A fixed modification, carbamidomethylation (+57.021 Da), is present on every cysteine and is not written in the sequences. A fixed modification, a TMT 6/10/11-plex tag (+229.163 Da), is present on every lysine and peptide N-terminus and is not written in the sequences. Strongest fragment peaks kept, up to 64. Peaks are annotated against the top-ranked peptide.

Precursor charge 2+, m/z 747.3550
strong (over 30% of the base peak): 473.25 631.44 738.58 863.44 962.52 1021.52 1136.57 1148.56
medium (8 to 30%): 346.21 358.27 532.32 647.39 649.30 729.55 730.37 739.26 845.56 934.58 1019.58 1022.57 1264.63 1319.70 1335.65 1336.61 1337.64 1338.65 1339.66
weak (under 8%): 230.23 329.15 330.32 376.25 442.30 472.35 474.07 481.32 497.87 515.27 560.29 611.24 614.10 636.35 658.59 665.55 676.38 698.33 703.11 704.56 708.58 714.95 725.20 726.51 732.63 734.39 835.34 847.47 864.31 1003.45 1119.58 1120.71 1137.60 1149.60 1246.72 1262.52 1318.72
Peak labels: y3-NH3 at 329.15, a1 at 330.32, y3 at 346.21, b1 at 358.27, b2 at 473.25, b2 isotope at 474.07, y5-NH3 at 515.27, y5 or a3 at 532.32, b3 at 560.29, y6 at 631.44, b4 at 647.39, b5 at 734.39, precursor-H2O²⁺ at 738.58, b6-H2O at 845.56, y8 at 847.47, b6 at 863.44, b6 isotope at 864.31, y9 at 934.58, b7 at 962.52, y10-H2O at 1003.45, b8 at 1019.58, y10 at 1021.52, y10 isotope at 1022.57, y11-NH3 at 1119.58, y11 at 1136.57, y11 isotope at 1137.60, b9 at 1148.56, b9 isotope at 1149.60, b10 at 1262.52, b11 at 1319.70
Shortlist:
- QDSSSEVGENGR, near certain, 99%
Modifications: only the fixed ones; Matched intensity: 72%; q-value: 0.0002; Organism: Homo sapiens

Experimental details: The sample derives from Homo sapiens. Proteins were digested with trypsin. Fragmentation was carried out by CID, with Orbitrap Fusion Lumos as the instrument. Low-resolution MS/MS; allow 0.5 m/z on fragment masses.